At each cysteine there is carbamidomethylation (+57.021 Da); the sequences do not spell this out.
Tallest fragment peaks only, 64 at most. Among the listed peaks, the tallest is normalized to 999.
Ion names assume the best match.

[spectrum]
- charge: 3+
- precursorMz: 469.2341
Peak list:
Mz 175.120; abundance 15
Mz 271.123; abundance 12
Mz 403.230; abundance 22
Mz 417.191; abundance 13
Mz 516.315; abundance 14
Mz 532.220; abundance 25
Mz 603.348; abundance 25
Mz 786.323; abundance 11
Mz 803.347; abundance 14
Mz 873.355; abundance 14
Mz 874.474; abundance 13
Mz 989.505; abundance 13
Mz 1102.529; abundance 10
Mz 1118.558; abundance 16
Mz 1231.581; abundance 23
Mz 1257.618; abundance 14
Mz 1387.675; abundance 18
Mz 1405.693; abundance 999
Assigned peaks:
m/z 175.120: y1
m/z 403.230: y3
m/z 516.315: y4
m/z 603.348: y5
m/z 874.474: y7
m/z 989.505: y8
m/z 1118.558: y9
m/z 417.191: b3
m/z 532.220: b4
m/z 803.347: b6
m/z 1102.529: b9
m/z 1231.581: b10
m/z 1257.618: y10-NH3
m/z 271.123: b2-NH3
m/z 786.323: b6-NH3
m/z 873.355: b7-NH3
m/z 1405.693: precursor
Suggested sequence: MREDRDSLVER (confident)
Chemical formula: C55H96N20O21S
Calculated monoisotopic mass: 1404.6780 Da
Intensity explained: 99%
Bonds covered: 8 of 10
Precursor neutral mass: 1404.680 Da

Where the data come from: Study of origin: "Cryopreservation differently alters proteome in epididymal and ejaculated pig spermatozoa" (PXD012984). The specimen is from Sus scrofa domesticus. Recorded for this sample: material: spermatozoa. The enzyme used for digestion was trypsin. MS/MS acquired on TripleTOF 5600.